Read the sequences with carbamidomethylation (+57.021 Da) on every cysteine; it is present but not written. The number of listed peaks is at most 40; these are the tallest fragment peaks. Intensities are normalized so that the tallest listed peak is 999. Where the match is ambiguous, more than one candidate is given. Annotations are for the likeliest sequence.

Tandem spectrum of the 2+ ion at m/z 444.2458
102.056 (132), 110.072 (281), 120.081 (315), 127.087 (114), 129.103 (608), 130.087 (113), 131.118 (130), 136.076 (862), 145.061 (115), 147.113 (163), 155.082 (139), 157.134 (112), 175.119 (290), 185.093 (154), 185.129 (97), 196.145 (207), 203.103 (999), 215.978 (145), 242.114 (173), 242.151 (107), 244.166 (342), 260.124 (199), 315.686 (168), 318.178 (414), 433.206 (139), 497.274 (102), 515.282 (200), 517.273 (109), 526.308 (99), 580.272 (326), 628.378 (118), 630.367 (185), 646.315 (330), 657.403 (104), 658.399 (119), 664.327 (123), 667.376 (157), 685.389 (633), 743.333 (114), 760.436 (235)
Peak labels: 203.103 = y2, 260.124 = y3, 515.282 = b5, 685.389 = b7, 185.093 = y2-H2O, 242.114 = y3-H2O, 497.274 = b5-H2O, 667.376 = b7-H2O
Peptide call: KGTLDLGPS 90%
Mods: none
Chemical formula: C38H66N10O14
Calculated mass: 886.4760 Da
Precursor error: +1.2 ppm
Share of listed intensity explained: 28%
Backbone bonds with an ion: 3 of 8
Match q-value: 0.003
From protein: Fucose mutarotase (Fuom, Q8R2K1)
Residues: 145-153

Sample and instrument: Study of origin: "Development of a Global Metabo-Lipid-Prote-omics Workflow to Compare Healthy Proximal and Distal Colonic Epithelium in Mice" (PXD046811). The sample material stems from Mus musculus. Sample details: genotype: wild type; health: healthy. The peptides come from proteins digested with trypsin. Setup: Q Exactive HF-X, HCD.